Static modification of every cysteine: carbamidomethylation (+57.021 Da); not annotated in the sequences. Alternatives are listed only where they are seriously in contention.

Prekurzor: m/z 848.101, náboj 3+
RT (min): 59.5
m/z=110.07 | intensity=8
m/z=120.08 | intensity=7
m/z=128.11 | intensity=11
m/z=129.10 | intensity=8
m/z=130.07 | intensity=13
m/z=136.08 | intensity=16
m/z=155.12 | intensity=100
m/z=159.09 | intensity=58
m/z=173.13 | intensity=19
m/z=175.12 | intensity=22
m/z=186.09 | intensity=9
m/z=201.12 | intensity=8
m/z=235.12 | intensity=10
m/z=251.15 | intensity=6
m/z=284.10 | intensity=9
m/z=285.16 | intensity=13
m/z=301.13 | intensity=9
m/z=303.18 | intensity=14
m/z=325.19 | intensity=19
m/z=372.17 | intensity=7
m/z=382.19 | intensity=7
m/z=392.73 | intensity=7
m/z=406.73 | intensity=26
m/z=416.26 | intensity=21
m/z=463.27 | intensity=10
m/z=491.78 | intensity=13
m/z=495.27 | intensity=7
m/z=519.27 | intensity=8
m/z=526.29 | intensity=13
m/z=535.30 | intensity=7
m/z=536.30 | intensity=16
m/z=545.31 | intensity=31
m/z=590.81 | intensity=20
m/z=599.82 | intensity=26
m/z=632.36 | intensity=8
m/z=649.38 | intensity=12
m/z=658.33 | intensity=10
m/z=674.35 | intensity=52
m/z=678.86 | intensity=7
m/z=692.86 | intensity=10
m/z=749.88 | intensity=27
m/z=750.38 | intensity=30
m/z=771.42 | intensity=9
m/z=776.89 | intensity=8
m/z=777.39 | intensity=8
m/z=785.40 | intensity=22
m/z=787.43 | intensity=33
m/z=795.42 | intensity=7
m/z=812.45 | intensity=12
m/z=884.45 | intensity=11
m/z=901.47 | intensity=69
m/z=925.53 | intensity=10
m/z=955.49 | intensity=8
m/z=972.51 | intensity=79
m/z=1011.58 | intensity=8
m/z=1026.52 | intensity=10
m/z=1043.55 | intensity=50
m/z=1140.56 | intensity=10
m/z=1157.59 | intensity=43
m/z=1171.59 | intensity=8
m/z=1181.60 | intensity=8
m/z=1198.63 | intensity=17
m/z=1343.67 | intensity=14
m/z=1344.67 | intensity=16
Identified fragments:
y1+ 175.12
y2+ 303.18
y3+ 416.26
y4+ 545.31
y5+ 674.35
y6+ 787.43
y7+ 901.47
y8+ 972.51
y9+ 1043.55
y10+ 1157.59
y11+ 1343.67
y7-NH3+ 884.45
y8-NH3+ 955.49
y9-NH3+ 1026.52
y10-NH3+ 1140.56
b2-H2O+ 285.16
b4-H2O+ 519.27
b5-H2O+ 632.36
b6-H2O+ 795.42
b10-H2O+ 1181.60
b13-H2O++ 776.89
a1+ 128.11
int NA 186.09
int PH 235.12
int HL 251.15
int WN 301.13
int WNA 372.17
int FPH 382.19
int FPHL 495.27
imm. H 110.07
imm. F 120.08
imm. Y 136.08
imm. W 159.09
b13-H2O++ isotope 777.39
y11+ isotope 1344.67
Interpretation: [+42.0106]-IFPHLYLGSEWNAANLEELQR, 90%
Chemical formula: C117H172N30O34; Intensity explained: 59%; Bonds covered: 11 of 20; Protein match: Protein phosphatase Slingshot homolog 3 (SSH3, Q8TE77)

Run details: In terms of species, the sample is from Homo sapiens. Enzyme used for proteolysis: trypsin. Note that fragmentation was by HCD.